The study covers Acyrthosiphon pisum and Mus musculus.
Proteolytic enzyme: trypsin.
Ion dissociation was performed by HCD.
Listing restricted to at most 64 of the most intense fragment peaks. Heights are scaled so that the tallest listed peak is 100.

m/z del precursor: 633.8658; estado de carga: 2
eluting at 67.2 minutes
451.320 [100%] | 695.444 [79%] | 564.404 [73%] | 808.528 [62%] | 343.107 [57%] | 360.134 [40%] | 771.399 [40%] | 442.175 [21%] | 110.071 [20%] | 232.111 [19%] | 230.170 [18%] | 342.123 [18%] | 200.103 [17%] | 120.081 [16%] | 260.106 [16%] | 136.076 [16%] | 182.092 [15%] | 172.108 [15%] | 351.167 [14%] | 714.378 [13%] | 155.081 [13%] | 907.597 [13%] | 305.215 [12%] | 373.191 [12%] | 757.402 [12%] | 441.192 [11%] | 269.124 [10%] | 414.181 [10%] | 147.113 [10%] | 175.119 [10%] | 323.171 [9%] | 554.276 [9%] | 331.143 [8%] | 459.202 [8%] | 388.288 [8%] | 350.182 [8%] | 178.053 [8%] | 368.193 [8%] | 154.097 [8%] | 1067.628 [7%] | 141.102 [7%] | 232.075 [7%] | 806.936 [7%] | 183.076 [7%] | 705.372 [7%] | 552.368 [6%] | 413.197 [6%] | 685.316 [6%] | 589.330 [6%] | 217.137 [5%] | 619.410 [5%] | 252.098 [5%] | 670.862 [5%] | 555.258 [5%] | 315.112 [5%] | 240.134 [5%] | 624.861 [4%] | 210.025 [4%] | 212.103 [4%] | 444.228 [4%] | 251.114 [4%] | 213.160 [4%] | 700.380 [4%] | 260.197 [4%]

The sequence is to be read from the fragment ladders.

Precursor: m/z 633.8658; charge: 2+; neutral mass: 1265.717 Da.

y ladder, read from the C-terminal end, beginning with water plus a proton (19.018):
y1 451.320: +432.302 = K(+304.21)
y2 564.404: +113.084 = L/I
y3 695.444: +131.040 = M
y4 808.528: +113.084 = L/I
y5 907.597: +99.069 = V
y6 1067.628: +160.031 = C(+57.02)
Whole peptide (MH+) minus the last y ion: 199.10 = a gap, perhaps A + Q

Start at 1.007 (a proton) and follow the b series from the N-terminus:
b2 200.103: +199.096 = a gap, perhaps A + Q
b3 360.134: +160.031 = C(+57.02)
b4 459.202: +99.068 = V

Partial sequence: (199.096 Da)C[Carbamidomethyl]VLMLK[TMTpro]. Read L as L or I.

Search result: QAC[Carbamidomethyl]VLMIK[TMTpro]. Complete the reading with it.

199.096 = QA (calculated 199.096)
Total: 1265.716 Da calculated, 1265.717 Da from the precursor.

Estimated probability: 0.99
Peaks accounted for:
mz,ion
172.108,a2
182.092,b2-H2O
183.076,b2-NH3
200.103,b2
213.160,int(VL)
232.075,int(AC[Carbamidomethyl])
232.111,int(C[Carbamidomethyl]V-CO)
260.106,int(C[Carbamidomethyl]V)
305.215,intact tag
331.143,int(AC[Carbamidomethyl]V)
342.123,b3-H2O
343.107,b3-NH3
360.134,b3
373.191,int(C[Carbamidomethyl]VL)
441.192,b4-H2O
442.175,b4-NH3
444.228,int(AC[Carbamidomethyl]VL)
451.320,y1
459.202,b4
554.276,b5-H2O
555.258,b5-NH3
564.404,y2
624.861,precursor-H2O 2+
685.316,b6-H2O
695.444,y3
808.528,y4
907.597,y5
1067.628,y6